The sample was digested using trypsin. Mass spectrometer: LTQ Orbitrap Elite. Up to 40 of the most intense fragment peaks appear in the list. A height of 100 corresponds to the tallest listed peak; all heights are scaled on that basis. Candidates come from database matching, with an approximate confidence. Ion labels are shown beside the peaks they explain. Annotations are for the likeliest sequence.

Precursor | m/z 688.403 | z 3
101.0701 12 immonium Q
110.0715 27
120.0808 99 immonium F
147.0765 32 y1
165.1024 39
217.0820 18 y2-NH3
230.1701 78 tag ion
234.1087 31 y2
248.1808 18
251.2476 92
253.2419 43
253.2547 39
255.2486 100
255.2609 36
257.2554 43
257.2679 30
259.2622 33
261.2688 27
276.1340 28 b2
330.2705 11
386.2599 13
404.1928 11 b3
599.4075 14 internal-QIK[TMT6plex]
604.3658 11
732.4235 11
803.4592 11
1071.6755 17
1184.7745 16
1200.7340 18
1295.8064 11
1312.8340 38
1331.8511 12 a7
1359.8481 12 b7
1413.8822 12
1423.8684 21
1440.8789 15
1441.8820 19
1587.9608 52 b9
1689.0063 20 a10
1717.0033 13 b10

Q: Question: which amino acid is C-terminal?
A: The residue is glutamine (Q).

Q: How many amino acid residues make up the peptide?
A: Peptide length = 13 residues.

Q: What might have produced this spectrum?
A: FQQIK[TMT6plex]QK[TMT6plex]IDEISQ, probability 99%

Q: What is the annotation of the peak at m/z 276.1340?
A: Ion b2 is the peak at m/z 276.1340: the first 2 residues (FQ), charge 1+.

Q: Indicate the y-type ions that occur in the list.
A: y1 and y2.

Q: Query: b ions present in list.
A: b2, b3, b7, b9 and b10.